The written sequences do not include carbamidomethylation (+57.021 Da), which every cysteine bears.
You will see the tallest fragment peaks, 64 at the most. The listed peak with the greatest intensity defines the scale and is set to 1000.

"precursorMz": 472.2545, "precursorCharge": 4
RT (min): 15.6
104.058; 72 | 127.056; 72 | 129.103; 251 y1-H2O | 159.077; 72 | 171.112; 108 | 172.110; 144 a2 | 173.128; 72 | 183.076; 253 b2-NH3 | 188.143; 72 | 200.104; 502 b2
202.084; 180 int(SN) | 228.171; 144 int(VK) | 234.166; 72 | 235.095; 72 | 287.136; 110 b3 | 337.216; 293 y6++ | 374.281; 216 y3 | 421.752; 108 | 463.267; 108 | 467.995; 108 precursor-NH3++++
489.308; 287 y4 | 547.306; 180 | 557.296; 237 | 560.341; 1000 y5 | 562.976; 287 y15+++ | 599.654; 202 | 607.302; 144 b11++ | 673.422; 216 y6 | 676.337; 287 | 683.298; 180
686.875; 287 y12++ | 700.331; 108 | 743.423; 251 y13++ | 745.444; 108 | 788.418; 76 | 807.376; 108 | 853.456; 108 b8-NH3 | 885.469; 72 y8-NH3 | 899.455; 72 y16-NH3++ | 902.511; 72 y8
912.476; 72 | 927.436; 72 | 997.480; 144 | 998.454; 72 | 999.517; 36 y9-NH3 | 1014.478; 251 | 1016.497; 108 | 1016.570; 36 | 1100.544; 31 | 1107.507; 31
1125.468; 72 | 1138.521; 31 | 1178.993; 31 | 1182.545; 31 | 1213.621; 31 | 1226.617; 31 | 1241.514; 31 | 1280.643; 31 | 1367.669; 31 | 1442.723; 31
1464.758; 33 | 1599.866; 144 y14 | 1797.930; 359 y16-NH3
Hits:
1. AQSNLDKLNNDLADVKK - 0.99
Modifications: none
Elemental formula: C79H136N24O29
Cleavages seen: 9 of 16
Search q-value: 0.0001
Precursor neutral mass: 1884.989 Da

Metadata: Conditions of this sample: organism: Schwanniomyces etchellsii; strain: CECT 11406; material: yeast cells. The sample was digested using trypsin. The data come from TripleTOF 6600+.